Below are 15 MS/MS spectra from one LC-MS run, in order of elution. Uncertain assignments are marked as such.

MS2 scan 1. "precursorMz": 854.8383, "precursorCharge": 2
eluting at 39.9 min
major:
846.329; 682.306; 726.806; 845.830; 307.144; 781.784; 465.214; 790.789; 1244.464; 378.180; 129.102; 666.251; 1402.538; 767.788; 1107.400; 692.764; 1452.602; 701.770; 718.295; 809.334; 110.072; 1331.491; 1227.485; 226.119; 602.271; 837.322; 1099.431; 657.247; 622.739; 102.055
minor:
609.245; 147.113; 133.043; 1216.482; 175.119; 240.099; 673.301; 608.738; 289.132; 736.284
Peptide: C(pyrocam)SDMRLNSC(cam)HSAC(cam)K (40%); else another sequence or form (60%)
Assignments: {"110.07": "immonium H", "129.10": "y(1)-H2O+", "133.04": "immonium C(cam)", "147.11": "y(1)+", "289.13": "y(2)-H2O+", "307.14": "y(2)+", "378.18": "y(3)+", "465.21": "y(4)+", "602.27": "y(5)+", "622.74": "b(10)++", "657.25": "b(11)-H2O++", "666.25": "b(11)++", "673.30": "y(11)-H2O++", "682.31": "y(11)++", "692.76": "b(12)-H2O++", "701.77": "b(12)++", "781.78": "b(13)++", "845.83": "p-H2O++", "846.33": "p-NH3++", "1107.40": "b(9)+", "1244.46": "b(10)+", "1331.49": "b(11)+", "1402.54": "b(12)+"}

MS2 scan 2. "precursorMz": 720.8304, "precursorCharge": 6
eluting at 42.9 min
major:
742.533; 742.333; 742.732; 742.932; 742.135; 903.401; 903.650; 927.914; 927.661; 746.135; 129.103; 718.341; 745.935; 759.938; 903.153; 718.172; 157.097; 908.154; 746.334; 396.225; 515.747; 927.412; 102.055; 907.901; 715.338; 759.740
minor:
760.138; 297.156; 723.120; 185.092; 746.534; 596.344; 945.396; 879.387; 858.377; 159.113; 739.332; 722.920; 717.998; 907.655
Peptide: no reliable match

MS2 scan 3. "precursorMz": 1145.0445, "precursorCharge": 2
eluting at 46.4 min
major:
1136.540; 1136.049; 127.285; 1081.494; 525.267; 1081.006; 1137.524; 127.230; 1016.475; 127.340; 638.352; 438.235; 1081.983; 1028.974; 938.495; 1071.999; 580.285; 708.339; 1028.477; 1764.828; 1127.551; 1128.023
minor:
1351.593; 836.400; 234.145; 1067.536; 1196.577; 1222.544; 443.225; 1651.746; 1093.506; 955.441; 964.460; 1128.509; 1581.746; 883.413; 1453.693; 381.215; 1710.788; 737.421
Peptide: KQ(deam)GQHQQQEEEGGSVLSGFSK (95%)
Formula: C95H149N29O37
Monoisotopic mass: 2288.0669 Da
Assignments: {"234.15": "y(2)+", "381.22": "y(3)+", "438.24": "y(4)+", "443.23": "b(4)+", "525.27": "y(5)+", "580.29": "b(5)+", "638.35": "y(6)+", "708.34": "b(6)+", "737.42": "y(7)+", "836.40": "b(7)+", "938.50": "y(10)+", "964.46": "b(8)+", "1016.48": "y(19)++", "1028.48": "b(19)++", "1028.97": "b(19)++ isotope", "1067.54": "y(11)+", "1072.00": "b(20)++", "1081.01": "y(20)++", "1093.51": "b(9)+", "1136.05": "p-H2O++", "1136.54": "p-NH3++", "1196.58": "y(12)+", "1222.54": "b(10)+", "1351.59": "b(11)+", "1453.69": "y(14)+", "1581.75": "y(15)+", "1651.75": "b(15)+", "1764.83": "b(16)+"}

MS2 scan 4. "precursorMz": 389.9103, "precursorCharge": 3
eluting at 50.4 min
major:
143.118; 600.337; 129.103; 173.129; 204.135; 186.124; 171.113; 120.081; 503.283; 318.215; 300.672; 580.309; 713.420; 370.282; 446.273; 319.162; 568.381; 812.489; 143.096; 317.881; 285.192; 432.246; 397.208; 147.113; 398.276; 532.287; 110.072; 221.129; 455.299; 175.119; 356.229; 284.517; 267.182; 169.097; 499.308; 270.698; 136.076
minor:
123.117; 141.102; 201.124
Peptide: AVGKVLPALN(deam)GK (99%)
Formula: C53H94N14O15
Monoisotopic mass: 1166.7023 Da
Assignments: {"129.10": "y(1)-H2O+", "141.10": "internal PA-CO", "143.12": "a(2)+", "147.11": "y(1)+", "169.10": "internal PA", "171.11": "b(2)+", "186.12": "y(2)-H2O+", "204.14": "y(2)+", "285.19": "internal VGK", "300.67": "y(6)++", "319.16": "y(3)+", "356.23": "b(4)+", "397.21": "internal PALN(deam)", "398.28": "internal GKVL", "432.25": "y(4)+", "455.30": "b(5)+", "499.31": "y(10)++", "503.28": "y(5)+", "568.38": "b(6)+", "600.34": "y(6)+", "713.42": "y(7)+", "812.49": "y(8)+"}

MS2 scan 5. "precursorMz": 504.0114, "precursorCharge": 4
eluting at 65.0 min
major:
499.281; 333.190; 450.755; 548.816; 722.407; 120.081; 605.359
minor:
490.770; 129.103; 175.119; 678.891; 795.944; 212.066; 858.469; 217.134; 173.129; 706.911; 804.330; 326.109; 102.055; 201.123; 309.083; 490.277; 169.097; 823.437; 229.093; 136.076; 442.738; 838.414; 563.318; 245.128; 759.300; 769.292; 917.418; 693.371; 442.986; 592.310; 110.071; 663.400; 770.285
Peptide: NNN(-nh3)PFSFLVPPKESQRR (60%); else N(-nh3)NNPFSFLVPPKESQRR (5%); else NN(-nh3)NPFSFLVPPKESQRR (5%); else another sequence or form (30%)
The doubt is over which residue is modified.
Assignments for the leading candidate: {"102.06": "immonium E", "120.08": "immonium F", "175.12": "y(1)+", "212.07": "b(2)-NH3+", "217.13": "internal PF-CO", "229.09": "b(2)+", "245.13": "internal PF", "309.08": "b(3)-NH3+", "326.11": "b(3)+", "333.19": "y(8)+++", "450.76": "y(7)++", "490.28": "y(8)-H2O++", "490.77": "y(8)-NH3++", "499.28": "y(8)++", "548.82": "y(9)++", "563.32": "y(14)+++", "592.31": "internal PFSFL", "605.36": "y(10)++", "678.89": "y(11)++", "722.41": "y(12)++", "795.94": "y(13)++", "804.33": "b(7)+", "917.42": "b(8)+"}

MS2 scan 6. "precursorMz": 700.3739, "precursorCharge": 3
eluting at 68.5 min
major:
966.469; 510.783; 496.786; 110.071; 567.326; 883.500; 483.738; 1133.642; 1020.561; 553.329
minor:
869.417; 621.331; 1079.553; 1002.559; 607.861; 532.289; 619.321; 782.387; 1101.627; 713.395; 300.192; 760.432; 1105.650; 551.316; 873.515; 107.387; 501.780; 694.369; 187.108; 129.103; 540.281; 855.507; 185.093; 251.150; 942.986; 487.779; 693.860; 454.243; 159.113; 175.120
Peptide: LTLNRN(deam)GLHLPSYSPYPR (95%); else LTLN(deam)RNGLHLPSYSPYPR (5%)
The doubt is over which residue is modified.
Formula: C95H147N27O27
Monoisotopic mass: 2098.0960 Da
Assignments for the leading candidate: {"110.07": "immonium H", "175.12": "y(1)+", "185.09": "internal PS", "251.15": "internal LH", "483.74": "y(8)++", "501.78": "b(9)-H2O++", "510.78": "b(9)++", "532.29": "y(4)+", "540.28": "y(9)++", "567.33": "b(10)++", "619.32": "y(5)+", "693.86": "y(12)++", "694.37": "p-H2O+++", "713.40": "b(6)+", "782.39": "y(6)+", "855.51": "a(8)+", "869.42": "y(7)+", "883.50": "b(8)+", "942.99": "y(16)++", "966.47": "y(8)+", "1020.56": "b(9)+", "1079.55": "y(9)+", "1105.65": "a(10)+", "1133.64": "b(10)+"}

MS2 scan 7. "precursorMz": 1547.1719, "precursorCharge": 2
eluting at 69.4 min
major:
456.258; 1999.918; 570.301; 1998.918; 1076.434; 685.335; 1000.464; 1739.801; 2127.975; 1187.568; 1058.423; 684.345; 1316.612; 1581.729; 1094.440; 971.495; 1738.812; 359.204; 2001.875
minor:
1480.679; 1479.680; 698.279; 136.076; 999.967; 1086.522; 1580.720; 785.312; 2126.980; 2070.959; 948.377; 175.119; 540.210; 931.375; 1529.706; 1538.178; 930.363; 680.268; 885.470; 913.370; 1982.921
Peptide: no reliable match

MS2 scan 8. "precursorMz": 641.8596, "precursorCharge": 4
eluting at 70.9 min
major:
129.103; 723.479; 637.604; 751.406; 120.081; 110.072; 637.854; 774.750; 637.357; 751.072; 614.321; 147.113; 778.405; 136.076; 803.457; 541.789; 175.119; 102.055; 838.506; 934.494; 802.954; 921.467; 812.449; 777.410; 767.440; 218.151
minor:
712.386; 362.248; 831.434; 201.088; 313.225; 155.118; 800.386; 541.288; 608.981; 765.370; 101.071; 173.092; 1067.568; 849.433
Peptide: KLAPEYEKAASILSSHDPPVVLAK at M+1 (99%)
Formula: C117H191N29O35
Monoisotopic mass: 2562.4057 Da
Assignments: {"102.06": "immonium E", "110.07": "immonium H", "129.10": "y(1)-H2O+", "136.08": "immonium Y", "147.11": "y(1)+", "218.15": "y(2)+", "313.23": "b(3)+", "362.25": "y(7)++", "614.32": "b(17)+++", "637.36": "p-NH3++++", "637.60": "p-NH3++++ isotope", "637.85": "p-NH3++++ 2nd isotope", "723.48": "y(7)+", "751.07": "y(21)+++", "751.41": "y(21)+++ isotope", "767.44": "y(15)++", "774.75": "y(22)+++", "802.95": "y(16)++", "803.46": "y(16)++ isotope", "812.45": "y(23)+++", "831.43": "b(7)+", "838.51": "y(8)+", "1067.57": "b(20)++"}

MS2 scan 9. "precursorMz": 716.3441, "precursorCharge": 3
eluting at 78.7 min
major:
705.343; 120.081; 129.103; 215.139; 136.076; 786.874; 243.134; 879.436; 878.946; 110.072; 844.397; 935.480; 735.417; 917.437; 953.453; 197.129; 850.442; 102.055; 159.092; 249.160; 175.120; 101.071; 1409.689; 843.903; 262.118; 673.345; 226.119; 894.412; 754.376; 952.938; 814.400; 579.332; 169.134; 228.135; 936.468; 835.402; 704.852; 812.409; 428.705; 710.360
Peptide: ELAFNYPSEM(ox)VN(deam)GVFERK (95%)
Formula: C96H143N23O31S
Monoisotopic mass: 2146.0041 Da
Assignments: {"102.06": "a(1)+", "120.08": "immonium F", "129.10": "y(1)-H2O+", "136.08": "immonium Y", "215.14": "a(2)+", "243.13": "b(2)+", "262.12": "internal FN", "579.33": "y(4)+", "673.35": "y(12)-CH4SO++", "705.34": "y(12)++", "735.42": "y(6)+", "786.87": "y(13)++", "835.40": "b(7)+", "843.90": "y(14)++", "850.44": "y(7)+", "917.44": "y(15)++", "952.94": "y(16)++", "1409.69": "y(12)+"}

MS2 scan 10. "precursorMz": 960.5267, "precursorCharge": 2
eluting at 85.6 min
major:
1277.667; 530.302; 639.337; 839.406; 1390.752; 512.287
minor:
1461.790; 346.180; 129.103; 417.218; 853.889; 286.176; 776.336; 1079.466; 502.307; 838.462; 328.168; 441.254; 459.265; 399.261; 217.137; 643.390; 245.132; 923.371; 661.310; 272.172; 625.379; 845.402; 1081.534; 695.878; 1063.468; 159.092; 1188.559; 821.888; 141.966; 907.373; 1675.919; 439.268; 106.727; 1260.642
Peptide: MITLAIPVNKPGRFESF (90%)
Formula: C89H142N22O23S
Monoisotopic mass: 1919.0339 Da
Assignments: {"217.14": "a(2)+", "245.13": "b(2)+", "286.18": "internal TLA", "328.17": "b(3)-H2O+", "346.18": "b(3)+", "399.26": "internal ITLA", "439.27": "internal PVNK", "441.25": "b(4)-H2O+", "459.27": "b(4)+", "502.31": "a(5)+", "512.29": "b(5)-H2O+", "530.30": "b(5)+", "625.38": "b(6)-H2O+", "639.34": "y(11)++", "643.39": "b(6)+", "695.88": "y(12)++", "838.46": "y(15)++", "839.41": "y(7)+", "1260.64": "y(11)-NH3+", "1277.67": "y(11)+", "1390.75": "y(12)+", "1461.79": "y(13)+", "1675.92": "y(15)+"}

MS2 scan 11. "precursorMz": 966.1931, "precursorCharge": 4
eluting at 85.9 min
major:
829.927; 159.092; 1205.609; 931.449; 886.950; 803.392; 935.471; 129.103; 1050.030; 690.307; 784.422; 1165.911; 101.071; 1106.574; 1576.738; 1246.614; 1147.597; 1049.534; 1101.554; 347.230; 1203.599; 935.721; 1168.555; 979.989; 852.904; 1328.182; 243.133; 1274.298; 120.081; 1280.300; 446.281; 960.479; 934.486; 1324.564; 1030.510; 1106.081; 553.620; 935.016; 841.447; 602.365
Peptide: EYNDYKLVFC(cam)PQQAEDNKC(cam)EDIGIQIDDDGIR at M+1 (40%); else EYN(deam)DYKLVFC(cam)PQQAEDNKC(cam)EDIGIQIDDDGIR (5%); else EYNDYKLVFC(cam)PQQAEDN(deam)KC(cam)EDIGIQIDDDGIR (5%); else another sequence or form (50%)
Assignments for the leading candidate: {"101.07": "immonium Q", "120.08": "immonium F", "690.31": "y(6)+", "803.39": "y(7)+", "931.45": "y(8)+", "1101.55": "y(10)+"}

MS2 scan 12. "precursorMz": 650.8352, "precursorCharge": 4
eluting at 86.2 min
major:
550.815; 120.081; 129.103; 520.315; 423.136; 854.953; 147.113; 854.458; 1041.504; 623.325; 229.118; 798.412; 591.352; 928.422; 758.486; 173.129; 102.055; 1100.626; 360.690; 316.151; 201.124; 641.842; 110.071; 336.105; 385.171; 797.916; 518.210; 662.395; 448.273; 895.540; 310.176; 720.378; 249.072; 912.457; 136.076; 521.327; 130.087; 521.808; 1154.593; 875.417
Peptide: FKAEFPIFDKVDVN(deam)GDNAAPLYK at M+1 (55%); else FKAEFPIFDKVDVNGDN(deam)AAPLYK at M+1 (30%); else another sequence or form (15%)
Assignments for the leading candidate: {"102.06": "immonium E", "120.08": "immonium F", "129.10": "y(1)-H2O+", "130.09": "y(1)-NH3+", "136.08": "immonium Y", "147.11": "y(1)+", "310.18": "y(2)+", "360.69": "b(6)++", "520.32": "y(4)+", "591.35": "y(5)+", "623.33": "b(5)+", "662.40": "y(6)+", "720.38": "b(6)+", "875.42": "y(16)-NH3++", "912.46": "b(16)++"}

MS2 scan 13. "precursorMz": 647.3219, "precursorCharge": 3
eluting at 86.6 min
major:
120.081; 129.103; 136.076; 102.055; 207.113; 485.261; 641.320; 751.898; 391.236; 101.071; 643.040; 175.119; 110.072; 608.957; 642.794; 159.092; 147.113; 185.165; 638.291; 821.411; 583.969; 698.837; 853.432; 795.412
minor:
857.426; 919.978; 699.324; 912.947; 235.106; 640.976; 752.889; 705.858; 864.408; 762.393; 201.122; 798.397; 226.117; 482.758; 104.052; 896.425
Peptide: FSDSPVQNDMKLWPFK at M+1 (85%); else another sequence or form (15%)
Formula: C90H131N21O25S
Monoisotopic mass: 1937.9346 Da
Assignments: {"101.07": "immonium Q", "104.05": "immonium M", "120.08": "immonium F", "129.10": "y(1)-H2O+", "147.11": "y(1)+", "159.09": "immonium W", "207.11": "a(2)+", "235.11": "b(2)+", "391.24": "y(3)+", "640.98": "p-H2O+++", "641.32": "p-NH3+++", "751.90": "y(12)++", "795.41": "y(13)++", "896.43": "y(15)++"}

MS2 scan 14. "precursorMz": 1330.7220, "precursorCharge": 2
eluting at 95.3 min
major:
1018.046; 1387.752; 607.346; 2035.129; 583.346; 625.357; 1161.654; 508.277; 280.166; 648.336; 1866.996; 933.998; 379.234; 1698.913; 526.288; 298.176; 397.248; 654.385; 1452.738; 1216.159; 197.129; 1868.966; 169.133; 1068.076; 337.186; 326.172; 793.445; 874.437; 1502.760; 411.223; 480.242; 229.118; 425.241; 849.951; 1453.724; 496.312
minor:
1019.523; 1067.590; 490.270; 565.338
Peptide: VEPVTVPAPAPVDPEPPLAEAPPLEK at M+1 (90%)
Formula: C123H195N27O38
Monoisotopic mass: 2658.4156 Da
Assignments: {"169.13": "internal PV-CO", "197.13": "internal PV", "229.12": "b(2)+", "298.18": "a(3)+", "326.17": "b(3)+", "337.19": "internal PAPA", "379.23": "internal PPLA", "397.25": "a(4)+", "411.22": "internal PLAE", "425.24": "b(4)+", "508.28": "b(5)-H2O+", "526.29": "b(5)+", "565.34": "y(5)-H2O+", "583.35": "y(5)+", "607.35": "b(6)-H2O+", "625.36": "b(6)+", "654.39": "y(6)+", "793.45": "b(8)+", "849.95": "y(16)++", "934.00": "y(18)++", "1018.05": "y(20)++", "1067.59": "y(21)++", "1161.65": "y(11)+", "1216.16": "y(24)++", "1387.75": "y(13)+", "1502.76": "y(14)+", "1698.91": "y(16)+", "1867.00": "y(18)+"}

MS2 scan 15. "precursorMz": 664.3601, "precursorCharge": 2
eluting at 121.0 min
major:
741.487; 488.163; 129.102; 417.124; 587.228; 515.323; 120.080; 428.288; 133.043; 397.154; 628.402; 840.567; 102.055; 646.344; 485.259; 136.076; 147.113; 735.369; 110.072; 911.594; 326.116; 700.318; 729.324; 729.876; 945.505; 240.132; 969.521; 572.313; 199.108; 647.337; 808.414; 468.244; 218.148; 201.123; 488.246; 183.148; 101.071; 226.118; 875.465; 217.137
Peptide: C(pyrocam)LC(cam)AVLLSPLAK (75%); else another sequence or form (25%)
Assignments: {"129.10": "y(1)-H2O+", "133.04": "immonium C(cam)", "147.11": "y(1)+", "201.12": "y(2)-NH3+", "218.15": "y(2)+", "417.12": "b(3)+", "428.29": "y(4)+", "488.16": "b(4)+", "515.32": "y(5)+", "587.23": "b(5)+", "628.40": "y(6)+", "700.32": "b(6)+", "741.49": "y(7)+", "840.57": "y(8)+", "911.59": "y(9)+"}

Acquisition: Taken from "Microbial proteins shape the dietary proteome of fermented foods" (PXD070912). Sample conditions: material: tempeh; extract: SDS lysate, S-Trap tryptic peptides. Digest: trypsin. MS2 spectra: HCD, acquired on Orbitrap Exploris 480.